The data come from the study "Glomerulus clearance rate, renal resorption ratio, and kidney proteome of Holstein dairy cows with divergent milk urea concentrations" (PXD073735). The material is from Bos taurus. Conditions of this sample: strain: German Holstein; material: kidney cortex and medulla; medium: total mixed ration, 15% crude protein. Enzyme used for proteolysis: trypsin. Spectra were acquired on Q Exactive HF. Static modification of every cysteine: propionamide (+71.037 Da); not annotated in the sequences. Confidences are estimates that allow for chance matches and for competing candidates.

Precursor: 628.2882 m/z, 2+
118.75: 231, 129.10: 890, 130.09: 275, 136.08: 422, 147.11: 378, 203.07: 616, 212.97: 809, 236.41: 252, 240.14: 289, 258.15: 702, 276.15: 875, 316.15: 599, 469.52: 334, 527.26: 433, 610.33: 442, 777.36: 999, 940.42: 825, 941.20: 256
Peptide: SDLYEEKDEK
Conf.: very strong, 99%
Mods: none
Molecular formula: C53H82N12O23
Error: +0.2 ppm
Backbone bonds with an ion: 5 of 9
From protein: Large ribosomal subunit protein mL46 (MRPL46, Q3SZ22)
Position in protein: 101-110
Stretches of unproven order: S1-D2, E5-D8
Interpreted peaks: {"y1-H2O": 129.10, "y1-NH3": 130.09, "imm Y": 136.08, "y1": 147.11, "b2": 203.07, "y2-H2O": 258.15, "y2": 276.15, "b3": 316.15, "y8 2+": 527.26, "y6": 777.36, "y7": 940.42}